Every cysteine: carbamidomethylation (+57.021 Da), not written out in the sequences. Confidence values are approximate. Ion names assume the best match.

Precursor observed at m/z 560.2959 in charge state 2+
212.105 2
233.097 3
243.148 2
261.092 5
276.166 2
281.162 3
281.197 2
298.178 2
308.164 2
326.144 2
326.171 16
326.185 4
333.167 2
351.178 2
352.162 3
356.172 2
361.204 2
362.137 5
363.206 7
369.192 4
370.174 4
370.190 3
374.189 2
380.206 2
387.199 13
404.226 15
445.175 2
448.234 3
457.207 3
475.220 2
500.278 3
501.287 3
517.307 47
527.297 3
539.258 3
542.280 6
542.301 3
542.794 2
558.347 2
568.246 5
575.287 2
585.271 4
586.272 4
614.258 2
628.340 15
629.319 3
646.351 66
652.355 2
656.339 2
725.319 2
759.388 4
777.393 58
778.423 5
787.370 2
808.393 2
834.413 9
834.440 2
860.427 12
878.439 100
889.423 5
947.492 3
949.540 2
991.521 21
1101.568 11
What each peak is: 276.166 (y2 +TR); 404.226 (y3 +Q); 517.307 (y4 +I); 646.351 (y5 +E); 777.393 (y6 +M); 878.439 (y7 +T); 991.521 (y8 +L); 387.199 (y3-17); 500.278 (y4-17); 628.340 (y5-18); 629.319 (y5-17); 759.388 (y6-18); 860.427 (y7-18); 326.171 (b3-17); 457.207 (b4-17); 585.271 (b5-18); 233.097 (int. TM); 261.092 (int. ME); 362.137 (int. TME); 475.220 (int. LTME)
Top candidate: QLTMEIQTR - firm
Elemental formula: C46H82N14O16S
Precursor error: +1.7 ppm
Matched intensity: 74%
Bond coverage: 7 of 8
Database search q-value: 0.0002
Observed mass: 1118.577 Da
Order taken from the database: T8-R9

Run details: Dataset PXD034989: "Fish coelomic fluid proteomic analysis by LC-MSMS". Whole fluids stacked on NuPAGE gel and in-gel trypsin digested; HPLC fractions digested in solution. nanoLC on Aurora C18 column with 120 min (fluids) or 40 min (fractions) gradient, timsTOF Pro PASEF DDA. The protease here was trypsin. MS instrument: timsTOF Pro.